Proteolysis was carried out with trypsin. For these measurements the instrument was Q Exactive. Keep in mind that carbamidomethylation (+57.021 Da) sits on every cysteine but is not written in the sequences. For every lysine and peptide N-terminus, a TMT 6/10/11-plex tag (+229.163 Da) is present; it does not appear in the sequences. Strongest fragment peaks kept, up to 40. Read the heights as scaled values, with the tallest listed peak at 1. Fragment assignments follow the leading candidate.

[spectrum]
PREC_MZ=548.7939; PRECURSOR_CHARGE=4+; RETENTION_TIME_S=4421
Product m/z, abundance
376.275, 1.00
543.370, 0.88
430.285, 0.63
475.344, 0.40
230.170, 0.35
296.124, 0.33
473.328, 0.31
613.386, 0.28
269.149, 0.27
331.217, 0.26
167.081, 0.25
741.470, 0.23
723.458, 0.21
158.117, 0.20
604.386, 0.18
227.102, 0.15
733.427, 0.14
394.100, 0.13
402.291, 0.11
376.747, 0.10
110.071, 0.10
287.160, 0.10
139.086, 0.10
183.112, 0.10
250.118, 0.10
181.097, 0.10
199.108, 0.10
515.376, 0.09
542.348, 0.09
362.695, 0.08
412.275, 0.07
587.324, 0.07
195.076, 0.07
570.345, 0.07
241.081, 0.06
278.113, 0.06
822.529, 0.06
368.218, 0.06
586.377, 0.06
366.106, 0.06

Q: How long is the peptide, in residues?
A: The peptide is 15 residues long.

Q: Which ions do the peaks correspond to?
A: 181.097 is int. PT-H2O | 199.108 is int. PT | 227.102 is int. PE | 230.170 is tag ion | 331.217 is b1 | 376.275 is y1 | 394.100 is int. PES[Phospho] | 402.291 is a2 | 412.275 is b2-H2O | 430.285 is b2 | 475.344 is y2 | 515.376 is a3 | 543.370 is b3 | 586.377 is y3-H2O | 604.386 is y3 | 723.458 is b5-H2O | 733.427 is y4 | 741.470 is b5 | 822.529 is b6-H2O

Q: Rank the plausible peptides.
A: TVLPTVPES[Phospho]PEEEVK 0.98